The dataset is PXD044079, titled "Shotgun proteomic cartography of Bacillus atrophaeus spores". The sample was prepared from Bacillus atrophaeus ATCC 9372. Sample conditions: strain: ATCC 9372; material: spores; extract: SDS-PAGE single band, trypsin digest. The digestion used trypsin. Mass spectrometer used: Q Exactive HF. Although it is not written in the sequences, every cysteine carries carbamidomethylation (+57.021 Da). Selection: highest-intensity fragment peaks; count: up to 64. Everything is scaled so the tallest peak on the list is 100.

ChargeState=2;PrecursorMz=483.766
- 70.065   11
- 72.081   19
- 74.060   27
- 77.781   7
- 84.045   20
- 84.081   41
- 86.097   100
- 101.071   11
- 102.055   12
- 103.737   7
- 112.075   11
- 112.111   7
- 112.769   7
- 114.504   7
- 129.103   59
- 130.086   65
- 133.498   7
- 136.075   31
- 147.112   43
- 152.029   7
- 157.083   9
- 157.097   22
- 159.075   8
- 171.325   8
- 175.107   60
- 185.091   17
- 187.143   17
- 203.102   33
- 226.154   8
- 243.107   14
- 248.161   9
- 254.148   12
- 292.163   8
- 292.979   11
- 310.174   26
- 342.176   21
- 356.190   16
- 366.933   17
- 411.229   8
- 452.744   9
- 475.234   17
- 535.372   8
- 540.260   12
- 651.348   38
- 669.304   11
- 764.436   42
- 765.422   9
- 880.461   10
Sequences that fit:
1) TTINQVYK | 0.99
Chemical formula: C43H71N11O14
Calculated mass: 965.5182 Da
Intensity explained: 71%
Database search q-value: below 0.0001
Protein: Asparagine--tRNA ligase (asnC, A0ABN3Z9H5)
Taxon: Bacillus atrophaeus
Observed mass: 965.517 Da
Fragment ions: 147.112: y1, 310.174: y2, 651.348: y5, 764.436: y6, 203.102: b2, 129.103: y1-H2O, 130.086: y1-NH3, 292.163: y2-H2O, 185.091: b2-H2O, 74.060: a1, 175.107: a2, 243.107: internal NQ, 342.176: internal NQV, 356.190: internal INQ, 72.081: V immonium, 84.045: Q-NH3 immonium, 84.081: K-NH3 immonium, 86.097: L/I immonium, 101.071: Q immonium, 136.075: Y immonium